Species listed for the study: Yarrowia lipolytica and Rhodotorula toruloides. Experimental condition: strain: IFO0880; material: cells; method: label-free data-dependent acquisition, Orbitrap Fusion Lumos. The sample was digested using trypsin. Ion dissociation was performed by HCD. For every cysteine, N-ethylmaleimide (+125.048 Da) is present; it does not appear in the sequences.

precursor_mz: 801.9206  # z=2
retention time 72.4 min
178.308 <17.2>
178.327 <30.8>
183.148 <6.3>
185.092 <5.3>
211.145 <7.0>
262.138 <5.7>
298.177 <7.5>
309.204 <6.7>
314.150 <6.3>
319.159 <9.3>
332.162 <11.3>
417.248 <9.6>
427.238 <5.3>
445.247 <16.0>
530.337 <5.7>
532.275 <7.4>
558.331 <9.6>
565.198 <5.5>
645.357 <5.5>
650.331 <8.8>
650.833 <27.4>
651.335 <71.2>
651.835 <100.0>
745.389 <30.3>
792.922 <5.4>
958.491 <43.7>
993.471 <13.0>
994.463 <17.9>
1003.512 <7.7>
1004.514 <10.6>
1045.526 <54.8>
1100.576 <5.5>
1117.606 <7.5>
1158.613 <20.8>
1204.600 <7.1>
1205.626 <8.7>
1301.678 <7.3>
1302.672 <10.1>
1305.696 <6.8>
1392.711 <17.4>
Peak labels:
mz,ion
262.14,y_2 +DK
319.16,y_3 +G
532.28,y_6 +AAA
1045.53,y_11
1158.61,y_12 +I
1392.71,y_14 +SF
745.39,y_15(2+) +P
211.15,b_2 +IP
298.18,b_3 +S
445.25,b_4 +F
558.33,b_5 +I
645.36,b_6 +S
958.49,b_9 +PES
427.24,b_4-18
183.15,a_2
530.34,a_5
792.92,precursor-18(2+)
314.15,int PSF-18
332.16,int PSF
Sequences that fit: {"IPSFISPESIAAAGDK": "very high"}
Precursor mass error: -2.1 ppm
Matched intensity: 42%
Backbone bonds with an ion: 10 of 15
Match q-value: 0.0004
Observed mass: 1601.827 Da